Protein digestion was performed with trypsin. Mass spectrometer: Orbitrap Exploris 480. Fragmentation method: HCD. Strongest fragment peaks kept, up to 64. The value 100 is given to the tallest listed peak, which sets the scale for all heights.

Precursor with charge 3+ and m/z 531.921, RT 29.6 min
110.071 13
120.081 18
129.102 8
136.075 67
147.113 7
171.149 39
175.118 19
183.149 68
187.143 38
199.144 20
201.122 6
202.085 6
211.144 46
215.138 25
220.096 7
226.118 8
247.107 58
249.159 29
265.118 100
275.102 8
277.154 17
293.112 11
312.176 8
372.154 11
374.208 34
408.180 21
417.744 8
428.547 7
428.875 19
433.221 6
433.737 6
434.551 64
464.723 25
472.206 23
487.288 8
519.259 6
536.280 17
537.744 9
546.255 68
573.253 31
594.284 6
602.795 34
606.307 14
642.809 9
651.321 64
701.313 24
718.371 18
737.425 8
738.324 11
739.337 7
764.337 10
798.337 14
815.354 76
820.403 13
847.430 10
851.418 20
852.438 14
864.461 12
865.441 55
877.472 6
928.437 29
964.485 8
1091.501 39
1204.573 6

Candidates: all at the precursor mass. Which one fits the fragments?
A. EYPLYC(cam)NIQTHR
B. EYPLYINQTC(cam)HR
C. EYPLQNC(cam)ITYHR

Which one? B, EYPLYINQTC(cam)HR. Compare the matched b and y ions: 10 for A, 15 for B and 8 for C.

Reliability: near certain
Fragment annotation:
265.118: a2
815.354: y6
183.149: internal-PL-CO
546.255: y8++
136.075: immonium Y
651.321: y10++
434.551: y10+++
211.144: internal-PL
1091.501: y8
374.208: internal-YPL
602.795: y9++
573.253: y4
928.437: y7
249.159: internal-LY-CO
464.723: y7++
701.313: y5
472.206: y3
408.180: y6++
175.118: y1
277.154: internal-LY
110.071: immonium H
372.154: b3-H2O
293.112: b2
537.744: y8-NH3++
642.809: y10-NH3++
312.176: y2
275.102: b2-H2O
487.288: internal-PLYI
594.284: y9-NH3++
1204.573: y9